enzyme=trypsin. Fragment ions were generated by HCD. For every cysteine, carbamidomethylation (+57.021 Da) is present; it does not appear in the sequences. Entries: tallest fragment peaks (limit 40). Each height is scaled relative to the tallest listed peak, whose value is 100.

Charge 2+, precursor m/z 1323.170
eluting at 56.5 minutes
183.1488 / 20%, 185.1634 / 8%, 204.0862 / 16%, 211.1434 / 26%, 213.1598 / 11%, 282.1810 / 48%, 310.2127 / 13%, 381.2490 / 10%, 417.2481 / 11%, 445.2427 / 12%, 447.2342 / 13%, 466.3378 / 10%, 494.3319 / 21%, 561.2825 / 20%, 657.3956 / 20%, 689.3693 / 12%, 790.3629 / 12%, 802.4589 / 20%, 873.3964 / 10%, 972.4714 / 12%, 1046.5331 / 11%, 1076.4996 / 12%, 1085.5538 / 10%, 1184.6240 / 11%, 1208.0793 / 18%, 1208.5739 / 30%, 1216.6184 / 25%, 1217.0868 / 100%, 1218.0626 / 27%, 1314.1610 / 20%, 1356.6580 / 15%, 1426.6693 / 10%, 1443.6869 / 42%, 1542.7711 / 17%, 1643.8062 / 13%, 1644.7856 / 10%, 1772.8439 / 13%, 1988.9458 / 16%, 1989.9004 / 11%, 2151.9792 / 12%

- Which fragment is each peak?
  447.2342 y3 +HYK; 561.2825 y4 +N; 689.3693 y5 +K; 802.4589 y6 +L; 1046.5331 y8 +ED; 1356.6580 y10 +FY; 1443.6869 y11 +S; 1542.7711 y12 +V; 1643.8062 y13 +T; 1772.8439 y14 +E; 1988.9458 y16 +SQ(deam); 2151.9792 y17 +Y; 1076.4996 y17++; 1217.0868 y20++ +PLA; 213.1598 b2 +VL; 310.2127 b3 +P; 494.3319 b5 +LA; 657.3956 b6 +Y; 1426.6693 y11-NH3; 1208.0793 y20-H2O++; 1208.5739 y20-NH3++; 1085.5538 b10-H2O; 1184.6240 b11-H2O; 185.1634 a2; 466.3378 a5; 1314.1610 prec-H2O++; 183.1488 internal LP-CO; 211.1434 internal LP; 282.1810 internal PLA; 445.2427 internal PLAY

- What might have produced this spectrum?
  1) VLPLAYSQ(deam)ETVSFYEDLKNHYK | 90%

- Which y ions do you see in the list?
  y3, y4, y5, y6, y8, y10, y11, y12, y13, y14, y16, y17 and y20.